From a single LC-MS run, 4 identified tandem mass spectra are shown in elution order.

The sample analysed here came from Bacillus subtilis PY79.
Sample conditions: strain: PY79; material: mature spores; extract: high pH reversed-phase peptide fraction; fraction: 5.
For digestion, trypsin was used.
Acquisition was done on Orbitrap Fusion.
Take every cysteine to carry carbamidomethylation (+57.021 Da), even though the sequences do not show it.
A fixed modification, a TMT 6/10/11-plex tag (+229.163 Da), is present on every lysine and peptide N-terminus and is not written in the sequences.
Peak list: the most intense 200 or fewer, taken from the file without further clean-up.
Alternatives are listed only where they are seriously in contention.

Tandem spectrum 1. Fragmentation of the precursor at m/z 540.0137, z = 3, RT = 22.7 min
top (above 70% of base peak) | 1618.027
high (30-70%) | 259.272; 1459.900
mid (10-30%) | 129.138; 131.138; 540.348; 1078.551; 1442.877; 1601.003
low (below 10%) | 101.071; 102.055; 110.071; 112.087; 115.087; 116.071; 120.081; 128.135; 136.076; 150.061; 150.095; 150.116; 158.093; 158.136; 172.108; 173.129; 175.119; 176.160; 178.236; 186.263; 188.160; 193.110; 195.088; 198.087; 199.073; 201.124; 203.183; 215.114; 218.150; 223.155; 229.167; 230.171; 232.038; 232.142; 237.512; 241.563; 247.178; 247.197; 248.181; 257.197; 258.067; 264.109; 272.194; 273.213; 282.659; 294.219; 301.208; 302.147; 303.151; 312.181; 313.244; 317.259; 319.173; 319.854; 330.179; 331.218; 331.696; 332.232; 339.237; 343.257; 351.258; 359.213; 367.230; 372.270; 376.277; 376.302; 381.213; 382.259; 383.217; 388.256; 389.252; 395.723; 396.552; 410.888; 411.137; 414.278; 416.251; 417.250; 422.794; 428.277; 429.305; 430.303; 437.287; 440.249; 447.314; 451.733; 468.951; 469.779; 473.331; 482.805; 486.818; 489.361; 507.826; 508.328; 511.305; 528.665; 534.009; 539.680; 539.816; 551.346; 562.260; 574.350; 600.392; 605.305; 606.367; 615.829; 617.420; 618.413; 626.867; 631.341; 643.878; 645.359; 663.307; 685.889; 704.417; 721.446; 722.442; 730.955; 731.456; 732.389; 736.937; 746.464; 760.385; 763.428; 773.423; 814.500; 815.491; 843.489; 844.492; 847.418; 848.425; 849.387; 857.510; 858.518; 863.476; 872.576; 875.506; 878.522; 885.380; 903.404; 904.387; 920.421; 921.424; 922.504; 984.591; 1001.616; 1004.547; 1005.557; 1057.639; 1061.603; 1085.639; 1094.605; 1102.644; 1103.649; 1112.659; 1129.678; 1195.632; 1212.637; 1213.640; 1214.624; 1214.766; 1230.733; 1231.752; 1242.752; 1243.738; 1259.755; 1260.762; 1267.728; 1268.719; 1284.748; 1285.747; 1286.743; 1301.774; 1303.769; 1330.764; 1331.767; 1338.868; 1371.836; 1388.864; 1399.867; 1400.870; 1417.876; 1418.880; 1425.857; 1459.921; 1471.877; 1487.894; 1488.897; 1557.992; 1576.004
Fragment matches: 376.277 y_1 +K, 489.361 y_2 +L, 617.420 y_3 +Q, 746.464 y_4 +E, 875.506 y_5 +E, 294.219 b_1++ +K, 372.270 b_2++ +R, 872.576 b_3 +E, 1001.616 b_4 +E, 1129.678 b_5 +Q, 1242.752 b_6 +L, 600.392 y_3-NH3, 428.277 b_3-NH3++, 984.591 b_4-NH3, 1112.659 b_5-NH3, 1214.766 a_6, 534.009 parent-H2O+++, 1618.027 parent, 101.071 imm(Q), 102.055 imm(E), 112.087 imm(R-NH3), 230.171 tag ion, 128.135 reporter ion, 129.138 reporter ion, 131.138 reporter ion
Peptide call: KREEQLK
P(correct): 90%
Next best: none close

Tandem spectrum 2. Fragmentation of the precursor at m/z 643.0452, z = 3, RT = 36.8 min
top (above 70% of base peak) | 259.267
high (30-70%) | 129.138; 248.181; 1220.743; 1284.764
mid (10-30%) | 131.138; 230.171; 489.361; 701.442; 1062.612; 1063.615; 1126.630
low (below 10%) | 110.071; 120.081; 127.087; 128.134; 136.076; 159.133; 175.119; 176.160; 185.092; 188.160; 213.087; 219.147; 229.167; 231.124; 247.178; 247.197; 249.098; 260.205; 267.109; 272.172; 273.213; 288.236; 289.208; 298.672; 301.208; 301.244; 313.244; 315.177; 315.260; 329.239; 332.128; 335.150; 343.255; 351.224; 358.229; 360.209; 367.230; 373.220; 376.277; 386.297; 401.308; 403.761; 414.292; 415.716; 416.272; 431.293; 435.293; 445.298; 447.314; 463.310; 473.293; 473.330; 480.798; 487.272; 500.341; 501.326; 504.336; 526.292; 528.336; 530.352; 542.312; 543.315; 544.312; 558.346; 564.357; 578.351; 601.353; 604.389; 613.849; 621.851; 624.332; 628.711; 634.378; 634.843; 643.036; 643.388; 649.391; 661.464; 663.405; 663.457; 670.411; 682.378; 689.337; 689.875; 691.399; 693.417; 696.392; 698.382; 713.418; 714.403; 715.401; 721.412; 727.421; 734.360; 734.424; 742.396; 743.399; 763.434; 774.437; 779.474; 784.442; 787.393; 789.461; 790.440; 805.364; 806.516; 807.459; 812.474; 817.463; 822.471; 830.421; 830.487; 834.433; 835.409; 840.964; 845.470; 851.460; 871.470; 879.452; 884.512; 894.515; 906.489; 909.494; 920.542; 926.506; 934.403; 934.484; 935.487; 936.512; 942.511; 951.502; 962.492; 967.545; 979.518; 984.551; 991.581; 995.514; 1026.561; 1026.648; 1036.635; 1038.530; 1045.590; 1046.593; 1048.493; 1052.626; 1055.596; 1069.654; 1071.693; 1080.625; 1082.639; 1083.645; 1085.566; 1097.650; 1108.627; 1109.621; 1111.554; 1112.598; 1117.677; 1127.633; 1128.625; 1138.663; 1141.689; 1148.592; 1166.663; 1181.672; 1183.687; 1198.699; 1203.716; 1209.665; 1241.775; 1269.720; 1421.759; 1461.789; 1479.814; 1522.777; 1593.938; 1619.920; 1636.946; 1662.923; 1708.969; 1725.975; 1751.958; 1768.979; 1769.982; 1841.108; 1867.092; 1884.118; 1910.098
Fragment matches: 376.277 y_1 +K, 489.361 y_2 +L, 480.798 y_7++, 1097.650 y_8 +H, 613.849 y_9++ +E, 343.255 b_1 +L, 701.442 b_5, 830.487 b_6 +E, 967.545 b_7 +H, 1080.625 b_8 +I, 1209.665 y_9-NH3, 812.474 b_6-H2O, 1062.612 b_8-H2O, 315.260 a_1, 1052.626 a_8, 110.071 imm(H), 230.171 tag ion, 128.134 reporter ion, 129.138 reporter ion, 131.138 reporter ion, 1063.615 b_8-H2O M+1
Peptide call: LGLSTEHIGTAELK
P(correct): 90%
Next best: none close

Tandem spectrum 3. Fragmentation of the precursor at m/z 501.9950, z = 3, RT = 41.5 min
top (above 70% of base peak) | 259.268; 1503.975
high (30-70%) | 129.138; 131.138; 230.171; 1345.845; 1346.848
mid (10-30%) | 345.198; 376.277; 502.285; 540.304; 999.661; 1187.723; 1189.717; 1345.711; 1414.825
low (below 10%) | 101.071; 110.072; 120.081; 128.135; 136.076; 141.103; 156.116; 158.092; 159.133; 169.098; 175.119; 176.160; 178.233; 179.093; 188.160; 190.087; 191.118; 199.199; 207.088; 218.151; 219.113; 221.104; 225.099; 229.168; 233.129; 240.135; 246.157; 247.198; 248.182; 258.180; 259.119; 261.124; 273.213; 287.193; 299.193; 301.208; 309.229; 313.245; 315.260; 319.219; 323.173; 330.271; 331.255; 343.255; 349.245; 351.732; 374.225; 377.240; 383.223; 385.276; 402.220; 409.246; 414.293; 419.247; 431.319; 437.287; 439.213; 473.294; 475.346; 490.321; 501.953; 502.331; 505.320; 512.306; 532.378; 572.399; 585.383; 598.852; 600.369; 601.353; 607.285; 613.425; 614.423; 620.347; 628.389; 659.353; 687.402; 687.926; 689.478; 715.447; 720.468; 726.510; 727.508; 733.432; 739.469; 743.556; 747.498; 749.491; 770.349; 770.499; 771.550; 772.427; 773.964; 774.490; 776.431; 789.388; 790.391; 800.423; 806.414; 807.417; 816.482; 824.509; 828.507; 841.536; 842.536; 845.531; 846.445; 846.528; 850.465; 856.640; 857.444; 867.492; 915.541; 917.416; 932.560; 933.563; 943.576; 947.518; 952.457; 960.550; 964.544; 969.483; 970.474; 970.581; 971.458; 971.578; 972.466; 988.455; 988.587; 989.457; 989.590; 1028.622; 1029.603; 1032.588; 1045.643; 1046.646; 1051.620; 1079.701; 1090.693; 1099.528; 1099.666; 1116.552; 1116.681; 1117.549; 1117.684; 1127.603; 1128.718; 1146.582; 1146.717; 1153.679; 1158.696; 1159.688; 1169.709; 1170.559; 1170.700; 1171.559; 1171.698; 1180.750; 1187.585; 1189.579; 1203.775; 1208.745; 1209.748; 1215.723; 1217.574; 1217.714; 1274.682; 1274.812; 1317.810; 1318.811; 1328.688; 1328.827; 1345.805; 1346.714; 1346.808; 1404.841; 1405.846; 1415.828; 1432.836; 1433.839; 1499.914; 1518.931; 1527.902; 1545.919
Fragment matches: 376.277 y_1 +K, 505.320 y_2 +E, 620.347 y_3 +D, 733.432 y_4 +I, 1090.693 y_5 +K, 1203.775 y_6 +I, 301.208 b_1 +A, 414.293 b_2 +I, 771.550 b_3 +K, 999.661 b_5 +ID, 273.213 a_1, 743.556 a_3, 1503.975 parent, 230.171 tag ion, 128.135 reporter ion, 129.138 reporter ion, 131.138 reporter ion
Peptide call: AIKIDEK
P(correct): 90%
Next best: none close

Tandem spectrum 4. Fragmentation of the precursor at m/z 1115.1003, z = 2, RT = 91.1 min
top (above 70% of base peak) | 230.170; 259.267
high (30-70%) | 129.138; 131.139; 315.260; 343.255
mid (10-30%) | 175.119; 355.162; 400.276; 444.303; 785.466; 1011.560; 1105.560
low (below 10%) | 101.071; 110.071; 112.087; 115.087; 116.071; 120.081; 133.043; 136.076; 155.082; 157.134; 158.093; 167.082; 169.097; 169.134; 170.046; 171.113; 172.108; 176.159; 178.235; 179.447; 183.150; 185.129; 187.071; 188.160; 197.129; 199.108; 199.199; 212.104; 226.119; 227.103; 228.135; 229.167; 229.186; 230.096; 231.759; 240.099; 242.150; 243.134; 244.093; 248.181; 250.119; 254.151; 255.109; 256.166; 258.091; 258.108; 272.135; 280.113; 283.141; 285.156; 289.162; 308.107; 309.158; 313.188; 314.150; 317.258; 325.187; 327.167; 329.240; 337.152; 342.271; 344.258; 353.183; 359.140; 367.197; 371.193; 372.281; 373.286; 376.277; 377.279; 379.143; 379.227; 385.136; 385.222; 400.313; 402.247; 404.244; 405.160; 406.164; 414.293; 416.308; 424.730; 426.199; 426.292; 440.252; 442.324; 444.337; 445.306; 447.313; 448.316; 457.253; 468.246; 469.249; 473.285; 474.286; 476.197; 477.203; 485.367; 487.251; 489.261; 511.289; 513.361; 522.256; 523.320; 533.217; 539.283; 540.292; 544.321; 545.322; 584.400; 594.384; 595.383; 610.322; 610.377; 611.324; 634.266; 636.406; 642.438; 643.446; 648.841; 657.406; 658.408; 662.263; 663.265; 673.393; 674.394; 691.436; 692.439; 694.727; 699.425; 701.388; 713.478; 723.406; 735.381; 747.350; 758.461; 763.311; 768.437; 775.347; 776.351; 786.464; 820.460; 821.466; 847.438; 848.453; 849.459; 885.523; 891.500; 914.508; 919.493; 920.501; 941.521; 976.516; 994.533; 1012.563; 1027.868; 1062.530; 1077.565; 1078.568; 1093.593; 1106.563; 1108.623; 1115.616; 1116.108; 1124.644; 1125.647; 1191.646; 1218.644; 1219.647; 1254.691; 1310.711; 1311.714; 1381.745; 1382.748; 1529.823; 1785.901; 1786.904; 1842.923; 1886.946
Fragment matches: 175.119 y_1 +R, 289.162 y_2 +N, 402.247 y_3 +L, 473.285 y_4 +A, 544.321 y_5 +A, 657.406 y_6 +L, 785.466 y_7 +Q, 914.508 y_8 +E, 1011.560 y_9 +P, 1124.644 y_10 +L, 1310.711 y_12 +GE, 1381.745 y_13 +A, 1785.901 y_16 +PCF, 1886.946 y_17 +T, 343.255 b_1 +I, 444.303 b_2 +T, 701.388 b_4 +PC, 848.453 b_5 +F, 919.493 b_6 +A, 976.516 b_7 +G, 1105.560 b_8 +E, 1218.644 b_9 +L, 158.093 y_1-NH3, 272.135 y_2-NH3, 385.222 y_3-NH3, 768.437 y_7-NH3, 994.533 y_9-NH3, 426.292 b_2-H2O, 315.260 a_1, 416.308 a_2, 513.361 a_3, 673.393 a_4, 820.460 a_5, 891.500 a_6, 1077.565 a_8, 240.099 int(AGE-H2O), 256.166 int(LAA), 258.108 int(AGE), 313.188 int(QLA), 337.152 int(PEQ-H2O), 353.183 int(EQL-H2O), 355.162 int(PEQ), 359.140 int(TPC), 371.193 int(EQL), 379.143 int(CFA), 405.160 int(PCF), 468.246 int(LPEQ), 476.197 int(PCFA), 533.217 int(PCFAG), 539.283 int(PEQLA), 610.322 int(PEQLAA), 662.263 int(PCFAGE), 101.071 imm(Q), 112.087 imm(R-NH3), 120.081 imm(F), 133.043 imm(C(cam)), 230.170 tag ion, 129.138 reporter ion, 131.139 reporter ion, 344.258 b_1 M+1, 406.164 int(PCF) M+1, 445.306 b_2 M+1, 469.249 int(LPEQ) M+1, 474.286 y_4 M+1, 477.203 int(PCFA) M+1, 540.292 int(PEQLA) M+1, 545.322 y_5 M+1, 611.324 int(PEQLAA) M+1, 658.408 y_6 M+1, 663.265 int(PCFAGE) M+1, 674.394 a_4 M+1, 786.464 y_7 M+1, 821.466 a_5 M+1, 849.459 b_5 M+1, 920.501 b_6 M+1, 1012.563 y_9 M+1, 1078.568 a_8 M+1, 1106.563 b_8 M+1, 1125.647 y_10 M+1, 1219.647 b_9 M+1, 1311.714 y_12 M+1, 1382.748 y_13 M+1, 1786.904 y_16 M+1
Peptide call: ITPCFAGELPEQLAALNR
P(correct): 99%
Next best: none close